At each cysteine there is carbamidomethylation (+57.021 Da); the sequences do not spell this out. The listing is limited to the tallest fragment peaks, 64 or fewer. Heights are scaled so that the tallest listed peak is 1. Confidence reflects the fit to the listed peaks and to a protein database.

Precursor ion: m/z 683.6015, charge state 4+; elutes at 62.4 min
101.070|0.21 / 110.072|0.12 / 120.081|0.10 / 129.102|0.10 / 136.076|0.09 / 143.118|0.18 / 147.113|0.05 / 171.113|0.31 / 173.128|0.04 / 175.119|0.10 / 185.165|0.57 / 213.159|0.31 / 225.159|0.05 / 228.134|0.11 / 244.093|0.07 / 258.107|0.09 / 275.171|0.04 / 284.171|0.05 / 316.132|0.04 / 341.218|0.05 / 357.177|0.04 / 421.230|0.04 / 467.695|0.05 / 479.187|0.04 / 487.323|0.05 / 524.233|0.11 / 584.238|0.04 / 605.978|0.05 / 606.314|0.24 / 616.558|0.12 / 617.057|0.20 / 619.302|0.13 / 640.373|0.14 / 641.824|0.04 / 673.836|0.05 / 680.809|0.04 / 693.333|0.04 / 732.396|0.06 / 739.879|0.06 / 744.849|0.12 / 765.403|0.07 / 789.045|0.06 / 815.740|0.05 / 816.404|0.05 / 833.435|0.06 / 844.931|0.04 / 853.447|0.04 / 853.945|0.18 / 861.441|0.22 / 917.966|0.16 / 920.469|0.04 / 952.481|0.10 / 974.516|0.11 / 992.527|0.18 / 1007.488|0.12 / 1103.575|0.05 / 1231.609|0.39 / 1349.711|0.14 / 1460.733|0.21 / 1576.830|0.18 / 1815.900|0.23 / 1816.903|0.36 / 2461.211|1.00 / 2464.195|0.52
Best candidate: VAVPSTVHCDHLIEAQISGDKDLAR - very likely
Mods: only the fixed ones
Elemental formula: C116H191N35O39S
Bond coverage: 8 of 24
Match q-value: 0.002
Protein: Aconitate hydratase, mitochondrial (mAcon2, Q8T4D6)
Species: Drosophila melanogaster
Measured neutral mass: 2730.377 Da
Order not fixed by the main ion series: V1-A2, S5-V7, H8-D10, H11-Q16, S18-A24
Fragment annotation:
m/z 101.070: imm Q
m/z 110.072: imm H
m/z 143.118: a2
m/z 171.113: b2
m/z 175.119: y1
m/z 693.333: y18³⁺
m/z 789.045: y21³⁺
m/z 833.435: y15²⁺
m/z 861.441: y8
m/z 974.516: y9
m/z 1231.609: y22²⁺

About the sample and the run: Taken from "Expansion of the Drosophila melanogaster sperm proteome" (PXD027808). The sample material stems from Drosophila melanogaster. Conditions of this sample: strain: w1118; material: sperm from seminal vesicles; time: 7 days old; medium: cornmeal medium. Cleavage enzyme: trypsin. These spectra were measured on Q Exactive.